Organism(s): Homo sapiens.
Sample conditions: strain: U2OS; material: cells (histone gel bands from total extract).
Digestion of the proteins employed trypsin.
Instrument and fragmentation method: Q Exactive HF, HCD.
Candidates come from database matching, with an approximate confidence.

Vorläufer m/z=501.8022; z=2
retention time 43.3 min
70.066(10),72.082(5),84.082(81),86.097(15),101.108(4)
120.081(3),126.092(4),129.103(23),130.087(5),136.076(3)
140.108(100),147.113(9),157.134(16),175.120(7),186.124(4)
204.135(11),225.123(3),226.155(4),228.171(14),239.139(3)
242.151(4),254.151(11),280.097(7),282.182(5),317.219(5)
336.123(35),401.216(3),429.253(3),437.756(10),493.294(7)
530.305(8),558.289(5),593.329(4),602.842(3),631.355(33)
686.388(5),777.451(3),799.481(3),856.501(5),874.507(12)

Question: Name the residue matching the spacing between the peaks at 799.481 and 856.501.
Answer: The step is 57.020; glycine (G) has residue mass 57.021 and matches it.

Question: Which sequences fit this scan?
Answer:
1) KPK(prop)FELGK, high, 90%

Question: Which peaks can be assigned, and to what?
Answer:
70.066,imm P
84.082,imm K-NH3
86.097,imm L/I
101.108,a1
120.081,imm F
129.103,y1-H2O
130.087,y1-NH3
147.113,y1
186.124,y2-H2O
204.135,y2
226.155,b2
317.219,y3
429.253,internal PK(prop)F
437.756,y7 2+
493.294,parent-NH3 2+
593.329,y5
686.388,b5
777.451,y6
799.481,b6
856.501,b7
874.507,y7

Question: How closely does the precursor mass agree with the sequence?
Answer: We calculate m/z 501.8028, so the error is -1.1 ppm.

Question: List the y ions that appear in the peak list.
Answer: y1, y2, y3, y5, y6 and y7.

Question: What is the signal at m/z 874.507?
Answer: m/z 874.507 corresponds to y7, i.e. the last 7 residues (PKFELGK), charge 1+.